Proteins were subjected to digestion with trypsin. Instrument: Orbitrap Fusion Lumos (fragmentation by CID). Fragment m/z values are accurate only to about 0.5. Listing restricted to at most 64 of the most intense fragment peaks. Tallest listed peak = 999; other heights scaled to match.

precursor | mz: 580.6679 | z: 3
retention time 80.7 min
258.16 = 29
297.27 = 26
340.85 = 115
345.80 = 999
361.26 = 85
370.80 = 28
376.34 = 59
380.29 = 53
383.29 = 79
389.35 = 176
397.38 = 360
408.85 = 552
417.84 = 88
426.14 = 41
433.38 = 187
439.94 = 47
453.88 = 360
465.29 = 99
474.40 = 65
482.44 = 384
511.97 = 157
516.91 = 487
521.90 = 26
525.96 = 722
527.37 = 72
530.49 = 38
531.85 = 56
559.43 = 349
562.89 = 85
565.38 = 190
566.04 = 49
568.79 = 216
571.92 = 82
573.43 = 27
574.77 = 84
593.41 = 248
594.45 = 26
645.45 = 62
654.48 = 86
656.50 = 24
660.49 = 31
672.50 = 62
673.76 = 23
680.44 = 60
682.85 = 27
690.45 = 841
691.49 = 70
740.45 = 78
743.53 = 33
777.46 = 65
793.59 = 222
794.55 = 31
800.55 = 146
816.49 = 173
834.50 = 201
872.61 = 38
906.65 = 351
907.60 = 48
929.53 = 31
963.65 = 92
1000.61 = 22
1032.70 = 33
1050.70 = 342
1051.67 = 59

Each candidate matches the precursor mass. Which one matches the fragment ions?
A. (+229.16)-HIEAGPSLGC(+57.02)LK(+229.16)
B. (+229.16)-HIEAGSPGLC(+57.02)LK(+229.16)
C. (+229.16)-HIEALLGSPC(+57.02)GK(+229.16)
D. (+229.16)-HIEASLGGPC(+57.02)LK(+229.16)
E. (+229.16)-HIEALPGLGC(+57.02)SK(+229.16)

C, (+229.16)-HIEALLGSPC(+57.02)GK(+229.16). Matched b and y ion counts: 10 for A, 6 for B, 26 for C, 6 for D and 11 for E.

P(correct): 99%
Interpreted peaks: 345.80 y(4) 2+, 690.45 y(4), 525.96 b(8) 2+, 516.91 b(8)-H2O 2+, 482.44 b(7) 2+, 397.38 b(5) 2+, 453.88 b(6) 2+, 906.65 b(6), 1050.70 b(8), 593.41 y(3), 793.59 b(5), 834.50 y(6), 565.38 b(9)-H2O 2+, 433.38 y(2), 389.35 y(5) 2+, 816.49 y(6)-H2O, 340.85 b(4) 2+, 465.29 y(7)-H2O 2+, 963.65 b(7), 417.84 y(6) 2+, 654.48 b(10) 2+, 691.49 y(4) isotope, 777.46 y(5), 474.40 y(7) 2+, 645.45 b(10)-H2O 2+, 672.50 y(4)-H2O, 680.44 b(4), 376.34 y(1), 1051.67 b(8) isotope, 907.60 b(6) isotope, 1032.70 b(8)-H2O, 794.55 b(5) isotope, 682.85 b(11) 2+, 594.45 y(3) isotope, 297.27 y(3) 2+